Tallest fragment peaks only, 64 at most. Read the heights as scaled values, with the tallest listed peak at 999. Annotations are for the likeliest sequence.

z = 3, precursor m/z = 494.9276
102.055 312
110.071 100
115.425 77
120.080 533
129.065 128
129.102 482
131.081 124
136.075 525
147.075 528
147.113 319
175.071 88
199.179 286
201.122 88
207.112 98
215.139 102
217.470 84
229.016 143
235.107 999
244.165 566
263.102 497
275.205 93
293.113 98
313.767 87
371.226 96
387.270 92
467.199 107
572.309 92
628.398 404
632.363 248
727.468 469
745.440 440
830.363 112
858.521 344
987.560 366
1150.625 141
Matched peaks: 102.055 immonium E; 129.102 y1-18; 136.075 immonium Y; 147.075 a2; 147.113 y1; 175.071 b2; 275.205 y2; 632.363 y5; 745.440 y6; 858.521 y7; 987.560 y8; 1150.625 y9
Best match: SSSAYELLEDLKK [confident]
Mods: none | Elemental formula: C65H107N15O24 | Precursor mass error: -0.2 ppm | Share of listed intensity explained: 42% | Bond coverage: 8 of 12 | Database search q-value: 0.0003 | From protein: Ferric uptake regulation protein (zur, A0A1V9M5Z0) | Location: 42-54 | Neutral mass: 1481.761 Da

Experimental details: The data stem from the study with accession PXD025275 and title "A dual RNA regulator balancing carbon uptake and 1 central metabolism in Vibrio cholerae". The sample material stems from Vibrio cholerae O1 biovar El Tor str. N16961. Experimental condition: material: cell lysate immunoprecipitate; genotype: wild type with SPA-tagged vcdP over-expression plasmid; treatment: anti-FLAG pull-down; medium: LB; time: mid-log phase. Protein cleavage by trypsin. Instrument used: Q Exactive Plus. Fragmentation used: HCD.